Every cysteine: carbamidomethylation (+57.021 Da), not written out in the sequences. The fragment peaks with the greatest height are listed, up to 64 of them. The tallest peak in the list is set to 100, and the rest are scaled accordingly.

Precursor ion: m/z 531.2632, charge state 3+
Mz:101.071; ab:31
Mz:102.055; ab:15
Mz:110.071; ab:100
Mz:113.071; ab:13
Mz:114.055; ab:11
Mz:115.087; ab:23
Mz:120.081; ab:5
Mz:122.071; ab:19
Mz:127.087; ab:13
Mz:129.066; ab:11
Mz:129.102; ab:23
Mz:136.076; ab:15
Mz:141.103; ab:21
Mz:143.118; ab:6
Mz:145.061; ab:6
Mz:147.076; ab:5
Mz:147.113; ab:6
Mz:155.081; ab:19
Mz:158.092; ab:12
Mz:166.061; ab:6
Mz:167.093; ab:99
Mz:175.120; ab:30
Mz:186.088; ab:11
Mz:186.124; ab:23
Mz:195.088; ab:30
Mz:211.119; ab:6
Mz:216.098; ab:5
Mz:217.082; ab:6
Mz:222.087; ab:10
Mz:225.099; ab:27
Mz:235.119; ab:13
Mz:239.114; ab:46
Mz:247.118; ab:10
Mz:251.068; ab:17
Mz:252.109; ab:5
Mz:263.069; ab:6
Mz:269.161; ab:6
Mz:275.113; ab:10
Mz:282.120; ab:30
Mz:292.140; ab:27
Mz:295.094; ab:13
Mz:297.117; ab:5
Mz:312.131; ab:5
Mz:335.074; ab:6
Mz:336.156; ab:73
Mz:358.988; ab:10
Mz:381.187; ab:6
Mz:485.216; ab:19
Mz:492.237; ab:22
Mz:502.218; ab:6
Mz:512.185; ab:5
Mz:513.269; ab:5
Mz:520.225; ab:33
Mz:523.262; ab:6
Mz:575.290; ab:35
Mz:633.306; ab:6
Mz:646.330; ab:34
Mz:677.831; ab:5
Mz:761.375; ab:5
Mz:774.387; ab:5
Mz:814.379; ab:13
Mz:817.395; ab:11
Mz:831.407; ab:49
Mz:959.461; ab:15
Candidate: THSGHIQGQAGSQQR (0.99)
Mods: none | Calculated monoisotopic mass: 1590.7611 Da | Error: +4.2 ppm | Matched intensity: 40% | Bond coverage: 8 of 14 | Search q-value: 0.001 | Protein match: Filaggrin-2 (FLG2, Q5D862) | Precursor neutral mass: 1590.768 Da | Residues the ladder does not order: T1-H2, S3-H5, G11-Q14
Peaks accounted for: 101.071 -> imm Q | 110.071 -> imm H | 158.092 -> y1-NH3 | 175.120 -> y1 | 211.119 -> a2 | 216.098 -> int(AGS) | 239.114 -> b2 | 282.120 -> int(HSG) | 381.187 -> b7 2+ | 502.218 -> b5-H2O | 520.225 -> b5 | 575.290 -> y5 | 633.306 -> b6 | 646.330 -> y6 | 761.375 -> b7 | 774.387 -> y7 | 814.379 -> y8-NH3 | 831.407 -> y8 | 959.461 -> y9

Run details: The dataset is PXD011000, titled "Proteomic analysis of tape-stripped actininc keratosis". Taxonomy: Homo sapiens. Sample conditions: material: skin stratum corneum (tape strip); clinical group: normal skin. The protease used was trypsin. Setup: Q Exactive, HCD.